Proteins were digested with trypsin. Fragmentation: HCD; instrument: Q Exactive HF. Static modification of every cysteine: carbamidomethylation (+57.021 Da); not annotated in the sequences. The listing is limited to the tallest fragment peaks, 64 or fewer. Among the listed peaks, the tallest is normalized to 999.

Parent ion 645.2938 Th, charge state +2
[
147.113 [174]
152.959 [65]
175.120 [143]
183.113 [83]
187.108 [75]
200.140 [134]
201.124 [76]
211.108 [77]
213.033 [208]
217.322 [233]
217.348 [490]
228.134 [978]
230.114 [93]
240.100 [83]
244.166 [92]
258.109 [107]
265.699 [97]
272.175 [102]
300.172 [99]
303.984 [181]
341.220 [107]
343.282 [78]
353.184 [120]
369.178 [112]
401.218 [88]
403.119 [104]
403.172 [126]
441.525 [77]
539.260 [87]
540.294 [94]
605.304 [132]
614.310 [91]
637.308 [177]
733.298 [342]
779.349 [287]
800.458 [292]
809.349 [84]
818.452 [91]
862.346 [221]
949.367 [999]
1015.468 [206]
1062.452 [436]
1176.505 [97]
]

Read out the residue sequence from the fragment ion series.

With m/z 645.2938 and charge 2+, the precursor has a neutral mass of 1288.573 Da.

The y ladder begins at 19.018 (water plus a proton) and is read from the C-terminus:
y1 175.120: +156.102 = R
y3 401.218: +226.098 = perhaps E + P (order unknown)
y 733.298: +332.080 = a gap (residues unknown)
y 862.346: +129.048 = E
y 949.367: +87.021 = S
y 1062.452: +113.085 = L/I
y 1176.505: +114.053 = N
Last y -> MH+ (whole peptide): 113.08 = L/I

Reading the b ions from the N-terminus, with a proton (1.007) as the start:
b2 228.134: +227.127 = perhaps A + R, or L/I + N, or Q + V (order unknown)
b3 341.220: +113.086 = L/I
b 614.310: +273.090 = a gap (residues unknown)

Across the two ladders, b 614.310 to the complement of y 733.298: 57.02 = G
Across the two ladders, b 614.310 to the complement of y 401.218: 275.06 = perhaps C(+57.02) + D (order unknown)

Result: LNLSEG[gap 275.06][gap 226.098]R, incomplete where a mass is shown. I and L are not distinguished.

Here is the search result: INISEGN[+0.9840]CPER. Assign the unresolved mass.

- N[+0.9840]C[+57.0215]: calculated 275.058, observed 275.06
- PE: calculated 226.095, observed 226.098
Peptide mass: 1288.572 Da (calculated).

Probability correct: 95%
What each peak is:
ion	m/z
y8	949.37
b2	228.13
y9	1062.45
y6	733.30
y7	862.35
y1	175.12
a2	200.14
b3	341.22
y10	1176.51
b6	614.31
y3	401.22
internal IS-18	183.11
b2-17	211.11
internal IS	201.12